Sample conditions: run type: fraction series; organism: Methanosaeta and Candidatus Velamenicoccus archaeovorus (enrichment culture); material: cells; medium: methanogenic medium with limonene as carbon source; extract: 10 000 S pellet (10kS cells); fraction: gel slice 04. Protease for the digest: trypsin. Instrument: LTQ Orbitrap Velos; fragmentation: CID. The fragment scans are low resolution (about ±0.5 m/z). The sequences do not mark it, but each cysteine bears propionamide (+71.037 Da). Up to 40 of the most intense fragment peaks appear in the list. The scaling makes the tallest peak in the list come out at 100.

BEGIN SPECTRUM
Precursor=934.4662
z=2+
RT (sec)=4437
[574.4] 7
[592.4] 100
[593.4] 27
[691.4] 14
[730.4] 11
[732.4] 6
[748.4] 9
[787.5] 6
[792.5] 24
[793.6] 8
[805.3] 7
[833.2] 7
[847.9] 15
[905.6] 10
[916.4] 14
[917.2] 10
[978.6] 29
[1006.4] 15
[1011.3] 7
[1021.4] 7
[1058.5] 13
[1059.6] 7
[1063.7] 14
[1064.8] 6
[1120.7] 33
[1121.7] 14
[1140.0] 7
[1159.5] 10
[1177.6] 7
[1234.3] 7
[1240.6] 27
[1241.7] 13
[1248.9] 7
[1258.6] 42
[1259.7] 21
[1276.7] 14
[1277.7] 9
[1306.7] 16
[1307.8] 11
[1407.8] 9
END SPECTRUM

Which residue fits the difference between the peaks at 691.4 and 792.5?
The gap is 101.1, which matches threonine (T), residue mass 101.0.

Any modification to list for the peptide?
The answer is no.

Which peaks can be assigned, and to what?
y6 592.4; b12-H2O 1258.6; y12 1120.7; y6 iso1 593.4; y8 792.5; b12-H2O iso1 1259.7; y13 1306.7; y12 iso1 1121.7; b12 1276.7; y11 1063.7; y7 691.4; b10-H2O 1058.5; y13 iso1 1307.8; b6-H2O 730.4; b11-H2O 1159.5; y9 905.6; y14 1407.8; b12 iso1 1277.7; b6 748.4; y8 iso1 793.6; b11 1177.6; b10-H2O iso1 1059.6; y6-H2O 574.4; b7 805.3; y11 iso1 1064.8; b7-H2O 787.5

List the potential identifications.
TDMLTWGGTLTVPFGSGK [confident, 99%]